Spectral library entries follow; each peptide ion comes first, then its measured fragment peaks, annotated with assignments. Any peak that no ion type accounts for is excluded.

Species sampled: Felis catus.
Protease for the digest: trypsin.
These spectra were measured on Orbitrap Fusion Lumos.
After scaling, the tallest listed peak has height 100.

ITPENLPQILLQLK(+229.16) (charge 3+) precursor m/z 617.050
(101.071,7) "imm. Q",(102.055,4) "imm. E",(187.143,14) "a2+",
(197.128,7) "b2-H2O+",(199.106,4) "internal TP",(199.180,5) "internal IL-CO",
(215.139,11) "b2+",(226.118,16) "internal PQ",(227.102,7) "internal PE",
(227.175,5) "internal IL",(230.169,35) "intact tag",(242.149,8) "internal QI",
(339.202,12) "internal LPQ",(341.145,18) "internal PEN",(376.275,100) "y1+",
(452.287,7) "internal LPQI",(454.229,15) "internal PENL",(489.359,69) "y2+",
(555.278,7) "b5+",(600.392,20) "y3-NH3+",(650.347,5) "b6-H2O+",
(651.335,5) "b6-NH3+",(668.362,10) "b6+",(679.340,26) "internal PENLPQ",
(730.501,34) "y4+",(843.583,12) "y5+",(893.471,12) "b8+",
(1181.778,14) "y8+"
Probability correct: 99%